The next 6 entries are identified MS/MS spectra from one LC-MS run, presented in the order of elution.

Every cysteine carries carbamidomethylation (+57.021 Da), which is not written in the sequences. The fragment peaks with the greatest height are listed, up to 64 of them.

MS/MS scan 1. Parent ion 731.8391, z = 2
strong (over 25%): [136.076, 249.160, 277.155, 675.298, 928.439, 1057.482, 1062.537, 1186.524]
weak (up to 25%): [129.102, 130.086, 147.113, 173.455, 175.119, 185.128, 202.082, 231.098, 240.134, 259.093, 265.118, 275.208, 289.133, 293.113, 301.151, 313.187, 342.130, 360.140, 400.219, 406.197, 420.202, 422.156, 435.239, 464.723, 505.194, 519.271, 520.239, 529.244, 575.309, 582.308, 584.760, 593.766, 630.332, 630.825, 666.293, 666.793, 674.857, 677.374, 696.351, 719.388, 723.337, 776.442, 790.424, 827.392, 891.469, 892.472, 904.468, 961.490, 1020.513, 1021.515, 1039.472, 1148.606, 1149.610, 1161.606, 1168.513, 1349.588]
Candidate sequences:
  IYEETMNFCKK | 99%
Fragment annotation: y1-18 (129.102) | y1-17 (130.086) | imm Y (136.076) | y1 (147.113) | int. ET (231.098) | a2 (249.160) | int. EE (259.093) | int. YE-28 (265.118) | y2 (275.208) | b2 (277.155) | int. CK (289.133) | int. YE (293.113) | int. EET-18 (342.130) | int. EET (360.140) | b3 (406.197) | int. YEE (422.156) | y3 (435.239) | y7^2 (464.723) | y8-18^2 (520.239) | y8^2 (529.244) | y4 (582.308) | y9-18^2 (584.760) | y9^2 (593.766) | y10-18^2 (666.293) | y10-18^2 iso1 (666.793) | y10^2 (675.298) | y5 (696.351) | y6 (827.392) | y7 (928.439) | y8-18 (1039.472) | y8 (1057.482) | y9-18 (1168.513) | y9 (1186.524) | y10 (1349.588)
Another precursor seems to contribute: IAQKEDVNFIQR (2+), giving y1 (175.119) | b2 (185.128) | b3 (313.187) | y5 (677.374) | y6 (776.442) | y7 (891.469) | y8 (1020.513) | y9 (1148.606)

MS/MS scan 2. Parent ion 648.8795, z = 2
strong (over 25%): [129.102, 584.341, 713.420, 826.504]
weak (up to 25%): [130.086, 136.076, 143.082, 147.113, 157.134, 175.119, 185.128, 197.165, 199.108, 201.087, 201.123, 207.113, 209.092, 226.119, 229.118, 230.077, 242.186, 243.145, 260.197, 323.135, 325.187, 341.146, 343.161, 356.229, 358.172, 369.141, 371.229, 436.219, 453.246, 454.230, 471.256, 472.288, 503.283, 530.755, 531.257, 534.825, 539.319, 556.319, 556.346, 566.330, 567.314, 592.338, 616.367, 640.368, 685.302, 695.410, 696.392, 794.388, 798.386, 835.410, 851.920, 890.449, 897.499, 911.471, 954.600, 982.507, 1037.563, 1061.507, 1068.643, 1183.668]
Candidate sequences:
  IDNKIPLNELK | 99%
Fragment annotation: y1-18 (129.102) | y1-17 (130.086) | y1 (147.113) | a2 (201.123) | b2 (229.118) | int. DN (230.077) | y2-18 (242.186) | int. NK (243.145) | y2 (260.197) | int. PLN (325.187) | b3 (343.161) | int. NKI (356.229) | int. DNK (358.172) | y3-18 (371.229) | b4-18 (453.246) | b4-17 (454.230) | b4 (471.256) | y4 (503.283) | y9^2 (534.825) | a5 (556.346) | b5-18 (566.330) | b5-17 (567.314) | b5 (584.341) | y10^2 (592.338) | y5 (616.367) | prec-17^2 (640.368) | y6-18 (695.410) | y6-17 (696.392) | y6 (713.420) | y7 (826.504) | y8 (954.600) | b9 (1037.563) | y9 (1068.643) | y10 (1183.668)

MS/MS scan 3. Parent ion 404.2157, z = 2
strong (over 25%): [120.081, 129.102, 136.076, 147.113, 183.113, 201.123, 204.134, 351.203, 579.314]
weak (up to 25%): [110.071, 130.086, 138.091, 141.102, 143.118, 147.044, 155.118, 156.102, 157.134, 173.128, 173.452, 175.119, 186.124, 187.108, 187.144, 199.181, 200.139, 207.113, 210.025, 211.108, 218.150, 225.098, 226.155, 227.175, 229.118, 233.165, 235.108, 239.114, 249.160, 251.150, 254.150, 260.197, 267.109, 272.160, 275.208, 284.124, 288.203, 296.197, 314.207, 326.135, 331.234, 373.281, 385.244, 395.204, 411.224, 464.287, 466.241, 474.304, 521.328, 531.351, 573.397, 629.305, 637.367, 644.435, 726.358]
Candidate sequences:
  EVDIFGK | 99%
Fragment annotation: imm F (120.081) | y1-18 (129.102) | y1-17 (130.086) | y1 (147.113) | y2-18 (186.124) | y2-17 (187.108) | a2 (201.123) | y2 (204.134) | b2-18 (211.108) | b2 (229.118) | b3-18 (326.135) | y3 (351.203) | y4 (464.287) | y5 (579.314)

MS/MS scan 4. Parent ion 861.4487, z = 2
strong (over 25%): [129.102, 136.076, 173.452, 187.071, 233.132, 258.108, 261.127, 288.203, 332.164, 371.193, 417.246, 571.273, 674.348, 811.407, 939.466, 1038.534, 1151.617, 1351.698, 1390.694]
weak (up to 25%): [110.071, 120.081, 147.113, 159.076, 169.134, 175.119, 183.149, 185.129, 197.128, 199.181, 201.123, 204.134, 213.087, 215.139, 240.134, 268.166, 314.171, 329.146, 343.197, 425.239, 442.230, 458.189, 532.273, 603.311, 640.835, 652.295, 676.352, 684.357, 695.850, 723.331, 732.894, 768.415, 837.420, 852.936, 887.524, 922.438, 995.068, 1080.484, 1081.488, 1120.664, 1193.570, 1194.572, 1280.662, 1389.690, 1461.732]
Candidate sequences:
  DAAIAELVQHAADELR | 99%
Fragment annotation: imm H (110.071) | a2 (159.076) | y1 (175.119) | int. AI (185.129) | b2 (187.071) | b3 (258.108) | y2 (288.203) | int. IAE (314.171) | a4 (343.197) | b4 (371.193) | y3 (417.246) | b5 (442.230) | y4 (532.273) | b6 (571.273) | y5 (603.311) | y11^2 (640.835) | y6 (674.348) | y12^2 (676.352) | b7 (684.357) | y13^2 (732.894) | y14^2 (768.415) | y7 (811.407) | prec-17^2 (852.936) | y8-17 (922.438) | y8 (939.466) | y9 (1038.534) | y10 (1151.617) | y11 (1280.662) | y12 (1351.698)

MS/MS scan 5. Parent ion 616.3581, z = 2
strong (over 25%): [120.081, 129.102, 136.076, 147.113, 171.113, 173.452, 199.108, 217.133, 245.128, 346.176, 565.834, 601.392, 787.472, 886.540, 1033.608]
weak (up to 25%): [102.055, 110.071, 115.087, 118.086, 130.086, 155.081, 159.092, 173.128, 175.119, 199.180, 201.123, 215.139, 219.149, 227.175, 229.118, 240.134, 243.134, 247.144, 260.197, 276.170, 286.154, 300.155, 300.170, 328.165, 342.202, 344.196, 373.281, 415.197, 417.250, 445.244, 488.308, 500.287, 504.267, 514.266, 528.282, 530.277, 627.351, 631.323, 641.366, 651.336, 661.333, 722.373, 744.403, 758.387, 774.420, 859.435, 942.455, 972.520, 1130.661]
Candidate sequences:
  TPFVWLDILK | 99%
Fragment annotation: imm F (120.081) | y1-18 (129.102) | y1-17 (130.086) | y1 (147.113) | imm W (159.092) | a2 (171.113) | b2 (199.108) | int. IL-28 (199.180) | int. LD-28 (201.123) | int. PF-28 (217.133) | int. FV-28 (219.149) | int. IL (227.175) | int. LD (229.118) | int. PF (245.128) | int. FV (247.144) | y2 (260.197) | int. VW (286.154) | int. WL (300.170) | b3-18 (328.165) | int. LDI (342.202) | int. PFV (344.196) | b3 (346.176) | y3 (373.281) | int. WLD (415.197) | a4 (417.250) | b4 (445.244) | y4 (488.308) | int. VWLD (514.266) | int. WLDI (528.282) | int. PFVW (530.277) | y9^2 (565.834) | y5 (601.392) | b5 (631.323) | b6 (744.403) | int. PFVWLD (758.387) | y6 (787.472) | b7 (859.435) | y7 (886.540) | b8 (972.520) | y8 (1033.608) | y9 (1130.661)

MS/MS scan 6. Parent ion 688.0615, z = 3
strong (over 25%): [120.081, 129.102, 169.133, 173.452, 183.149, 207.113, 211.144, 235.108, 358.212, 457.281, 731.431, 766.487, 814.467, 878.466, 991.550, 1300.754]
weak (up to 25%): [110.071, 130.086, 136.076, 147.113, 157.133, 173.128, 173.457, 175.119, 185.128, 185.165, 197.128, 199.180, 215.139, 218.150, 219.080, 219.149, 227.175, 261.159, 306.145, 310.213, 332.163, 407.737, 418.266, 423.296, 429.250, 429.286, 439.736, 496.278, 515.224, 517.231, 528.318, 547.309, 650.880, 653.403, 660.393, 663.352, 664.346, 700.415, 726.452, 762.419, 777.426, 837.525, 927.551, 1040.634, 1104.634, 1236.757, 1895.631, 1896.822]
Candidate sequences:
  SFAPIFVPVLLM(ox)AIESIAK | 99%
Fragment annotation: imm F (120.081) | y1-18 (129.102) | y1-17 (130.086) | y1 (147.113) | int. AI-28 (157.133) | int. VP-28 (169.133) | int. PI-28 (183.149) | int. AI (185.128) | int. VP (197.128) | int. LL-28 (199.180) | a2 (207.113) | int. PI (211.144) | y2 (218.150) | int. M(ox)A (219.080) | int. LL (227.175) | b2 (235.108) | int. IF (261.159) | b3 (306.145) | int. PVL (310.213) | int. LM(ox)A (332.163) | int. PIF (358.212) | y8-64^2 (407.737) | y4 (418.266) | int. PVLL (423.296) | int. FAPI (429.250) | y8^2 (439.736) | int. PIFV (457.281) | y9^2 (496.278) | y5 (547.309) | y12^2 (650.880) | int. PIFVPV (653.403) | y6 (660.393) | b6 (663.352) | y13^2 (700.415) | y7 (731.431) | b7 (762.419) | y8-64 (814.467) | y8 (878.466) | y9-64 (927.551) | y9 (991.550) | y10-64 (1040.634) | y10 (1104.634) | y12-64 (1236.757) | y12 (1300.754)

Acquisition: The study's record names Sulfurospirillum multivorans and Sulfurospirillum cavolei NBRC 109482. Experimental condition: material: cells; extract: crude extract, short SDS gel cleanup. Digest: trypsin. The measurements used Orbitrap Fusion as the mass spectrometer and HCD for fragmentation.